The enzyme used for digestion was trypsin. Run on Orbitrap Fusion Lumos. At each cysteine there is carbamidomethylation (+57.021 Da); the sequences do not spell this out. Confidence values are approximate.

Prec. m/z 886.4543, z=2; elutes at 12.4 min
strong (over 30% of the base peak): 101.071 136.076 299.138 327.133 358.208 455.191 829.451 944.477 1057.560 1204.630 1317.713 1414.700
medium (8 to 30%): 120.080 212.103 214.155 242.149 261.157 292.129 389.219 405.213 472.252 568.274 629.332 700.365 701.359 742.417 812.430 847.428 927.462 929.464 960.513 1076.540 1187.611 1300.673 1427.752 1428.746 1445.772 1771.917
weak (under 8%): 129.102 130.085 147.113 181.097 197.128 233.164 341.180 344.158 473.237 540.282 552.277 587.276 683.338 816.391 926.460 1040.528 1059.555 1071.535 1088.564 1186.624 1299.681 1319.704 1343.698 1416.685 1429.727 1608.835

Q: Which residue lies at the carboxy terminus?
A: Lysine, written K.

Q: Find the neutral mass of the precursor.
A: 1770.894 Da; that is (m/z − 1.00728) times 2.

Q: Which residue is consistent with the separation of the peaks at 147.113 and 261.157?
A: They sit 114.044 apart, and that matches asparagine (N) (residue mass 114.043).

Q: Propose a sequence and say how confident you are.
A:
#1 YYQLFLDSLRDPNK (confidence 99%)

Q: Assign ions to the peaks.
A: 101.071 [imm Q] | 120.080 [imm F] | 129.102 [y1-H2O] | 130.085 [y1-NH3] | 136.076 [imm Y] | 147.113 [y1] | 212.103 [internal PN] | 214.155 [internal QL-CO] | 242.149 [internal QL] | 261.157 [y2] | 292.129 [internal YQ] | 299.138 [a2] | 327.133 [b2] | 341.180 [y3-NH3] | 358.208 [y3] | 389.219 [internal QLF] | 405.213 [internal YQL] | 455.191 [b3] | 472.252 [internal DSLR] | 473.237 [y4] | 540.282 [a4] | 552.277 [internal YQLF] | 568.274 [b4] | 629.332 [y5] | 742.417 [y6] | 812.430 [y7-NH3] | 829.451 [y7] | 926.460 [y8-H2O] | 944.477 [y8] | 1040.528 [y9-NH3] | 1057.560 [y9] | 1186.624 [y10-H2O] | 1187.611 [y10-NH3] | 1204.630 [y10] | 1299.681 [b10] | 1317.713 [y11] | 1414.700 [b11] | 1427.752 [y12-H2O] | 1428.746 [y12-NH3] | 1445.772 [y12] | 1608.835 [y13]

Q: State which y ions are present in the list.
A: y1, y2, y3, y4, y5, y6, y7, y8, y9, y10, y11, y12 and y13.

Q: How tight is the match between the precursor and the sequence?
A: m/z calculated: 886.4543. Resulting error: 0.0 ppm.

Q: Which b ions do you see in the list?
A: b2, b3, b4, b10 and b11.

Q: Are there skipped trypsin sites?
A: 1 missed: after R10.